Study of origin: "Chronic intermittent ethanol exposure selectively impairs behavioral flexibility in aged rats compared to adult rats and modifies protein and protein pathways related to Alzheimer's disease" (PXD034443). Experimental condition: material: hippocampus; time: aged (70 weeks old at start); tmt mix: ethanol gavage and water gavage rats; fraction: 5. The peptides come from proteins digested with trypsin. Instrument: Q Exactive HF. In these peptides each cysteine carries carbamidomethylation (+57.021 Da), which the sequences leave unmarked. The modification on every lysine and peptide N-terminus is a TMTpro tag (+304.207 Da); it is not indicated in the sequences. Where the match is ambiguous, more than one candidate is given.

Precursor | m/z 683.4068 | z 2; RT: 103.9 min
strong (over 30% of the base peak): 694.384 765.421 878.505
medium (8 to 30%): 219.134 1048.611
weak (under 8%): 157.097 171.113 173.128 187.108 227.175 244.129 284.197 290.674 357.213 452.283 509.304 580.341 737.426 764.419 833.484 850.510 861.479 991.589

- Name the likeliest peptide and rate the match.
  FGANAILGVSL
Estimated probability: 99%

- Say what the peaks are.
  219.13 y2
452.28 b1
509.30 b2
580.34 b3
694.38 b4
765.42 b5
878.51 b6
991.59 b7
1048.61 b8
357.21 y4-18
861.48 b6-17
737.43 a5
850.51 a6
157.10 internal-GV
171.11 internal-LG
187.11 internal-VS
227.18 internal-IL
244.13 internal-GVS
284.20 internal-ILG

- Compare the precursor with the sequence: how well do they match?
  The mass error is +0.2 ppm, as the calculated m/z is 683.4067.

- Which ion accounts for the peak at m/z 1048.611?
  That peak, m/z 1048.611, is b8: the first 8 residues (FGANAILG), charge 1+.

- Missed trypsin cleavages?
  There are none.

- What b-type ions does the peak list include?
  b1, b2, b3, b4, b5, b6, b7 and b8.